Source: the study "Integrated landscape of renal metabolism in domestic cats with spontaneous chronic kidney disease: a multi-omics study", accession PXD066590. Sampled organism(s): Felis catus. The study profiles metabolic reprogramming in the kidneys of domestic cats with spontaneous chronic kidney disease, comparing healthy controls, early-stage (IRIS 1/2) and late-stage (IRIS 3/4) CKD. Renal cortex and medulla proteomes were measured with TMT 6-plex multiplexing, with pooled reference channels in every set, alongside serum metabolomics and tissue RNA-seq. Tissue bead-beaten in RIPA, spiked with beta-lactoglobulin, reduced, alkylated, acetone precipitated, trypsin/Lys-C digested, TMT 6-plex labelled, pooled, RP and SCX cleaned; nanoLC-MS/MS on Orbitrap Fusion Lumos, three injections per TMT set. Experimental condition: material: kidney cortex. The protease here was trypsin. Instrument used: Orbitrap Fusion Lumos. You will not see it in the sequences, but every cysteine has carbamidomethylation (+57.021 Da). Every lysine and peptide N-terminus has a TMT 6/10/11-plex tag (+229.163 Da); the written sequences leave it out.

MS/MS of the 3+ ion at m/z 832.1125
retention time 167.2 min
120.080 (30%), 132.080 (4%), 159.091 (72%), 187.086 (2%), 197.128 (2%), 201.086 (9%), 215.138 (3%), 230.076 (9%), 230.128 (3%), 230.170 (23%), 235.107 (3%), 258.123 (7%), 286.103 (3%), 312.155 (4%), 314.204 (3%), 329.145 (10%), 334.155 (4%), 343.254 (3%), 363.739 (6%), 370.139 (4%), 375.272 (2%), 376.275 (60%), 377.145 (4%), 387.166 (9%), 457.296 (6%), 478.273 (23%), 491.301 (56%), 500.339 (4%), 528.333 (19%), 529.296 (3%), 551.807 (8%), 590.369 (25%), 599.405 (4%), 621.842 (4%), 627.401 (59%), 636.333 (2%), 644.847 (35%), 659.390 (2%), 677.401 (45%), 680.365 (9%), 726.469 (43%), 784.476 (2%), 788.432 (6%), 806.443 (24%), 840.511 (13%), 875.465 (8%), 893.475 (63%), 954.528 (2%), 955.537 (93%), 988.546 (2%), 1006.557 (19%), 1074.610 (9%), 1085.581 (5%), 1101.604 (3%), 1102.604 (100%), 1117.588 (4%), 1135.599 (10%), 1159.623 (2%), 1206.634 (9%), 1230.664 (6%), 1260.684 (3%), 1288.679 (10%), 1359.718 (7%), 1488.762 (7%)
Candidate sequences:
1) LNAVVNDFWAEISESVDK, probability 0.99
Modifications: only the fixed ones
Calculated monoisotopic mass: 2493.3157 Da
Precursor error: -0.0 ppm
Bond coverage: 17 of 17
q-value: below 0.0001
Protein: 26S proteasome non-ATPase regulatory subunit 1 (PSMD1, A0ABI7YI52)
Organism: Felis catus
Interpreted peaks:
120.08: imm F
159.09: imm W
201.09: int. AE
230.08: int. ND
230.13: int. WA-CO
230.17: cleaved tag
258.12: int. WA
329.15: int. VND
334.16: int. FW
343.25: b1
376.28: y1
377.15: int. NDF
387.17: int. WAE
457.30: b2
491.30: y2
500.34: a3
528.33: b3
590.37: y3
599.41: a4
627.40: b4
659.39: y4-H2O
677.40: y4
726.47: b5
788.43: y5-H2O
806.44: y5
840.51: b6
875.47: y6-H2O
893.48: y6
955.54: b7
988.55: y7-H2O
1006.56: y7
1074.61: a8
1085.58: b8-NH3
1102.60: b8
1117.59: y8-H2O
1135.60: y8
1206.63: y9
1260.68: a9
1288.68: b9
1359.72: b10
1488.76: b11